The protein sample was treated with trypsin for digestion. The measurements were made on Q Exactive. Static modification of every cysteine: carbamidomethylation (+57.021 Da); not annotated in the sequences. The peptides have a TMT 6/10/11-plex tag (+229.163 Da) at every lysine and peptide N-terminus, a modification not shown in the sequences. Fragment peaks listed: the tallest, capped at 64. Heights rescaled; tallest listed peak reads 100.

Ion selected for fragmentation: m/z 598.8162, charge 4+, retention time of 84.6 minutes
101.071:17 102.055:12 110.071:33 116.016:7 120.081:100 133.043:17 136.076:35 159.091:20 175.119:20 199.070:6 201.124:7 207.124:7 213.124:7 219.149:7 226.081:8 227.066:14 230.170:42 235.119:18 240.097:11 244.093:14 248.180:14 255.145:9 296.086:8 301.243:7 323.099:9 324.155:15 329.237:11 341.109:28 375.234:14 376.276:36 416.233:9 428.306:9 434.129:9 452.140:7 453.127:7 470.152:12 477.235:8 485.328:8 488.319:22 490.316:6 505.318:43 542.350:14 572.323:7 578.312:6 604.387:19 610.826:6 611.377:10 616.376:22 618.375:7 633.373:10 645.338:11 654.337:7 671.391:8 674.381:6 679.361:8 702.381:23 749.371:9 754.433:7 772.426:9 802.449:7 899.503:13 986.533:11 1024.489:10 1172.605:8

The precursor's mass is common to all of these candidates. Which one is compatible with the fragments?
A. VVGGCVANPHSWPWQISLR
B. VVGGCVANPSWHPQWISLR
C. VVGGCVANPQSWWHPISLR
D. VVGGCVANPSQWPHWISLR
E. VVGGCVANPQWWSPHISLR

A. Matches (b and y ions) = 15 for A, 11 for B, 9 for C, 9 for D and 9 for E.

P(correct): 90%
Matched peaks:
* 175.119 = y1 +R
* 375.234 = y3 +SL
* 488.319 = y4 +I
* 616.376 = y5 +Q
* 802.449 = y6 +W
* 899.503 = y7 +P
* 1172.605 = y9 +SW
* 329.237 = b1 +V
* 428.306 = b2 +V
* 485.328 = b3 +G
* 542.350 = b4 +G
* 702.381 = b5 +C
* 986.533 = b8 +VAN
* 610.826 = b10(2+) +PH
* 654.337 = b11(2+) +S
* 645.338 = b11-H2O(2+)
* 301.243 = a1
* 674.381 = a5
* 101.071 = imm(Q)
* 110.071 = imm(H)
* 133.043 = imm(C(cam))
* 159.091 = imm(W)
* 230.170 = intact tag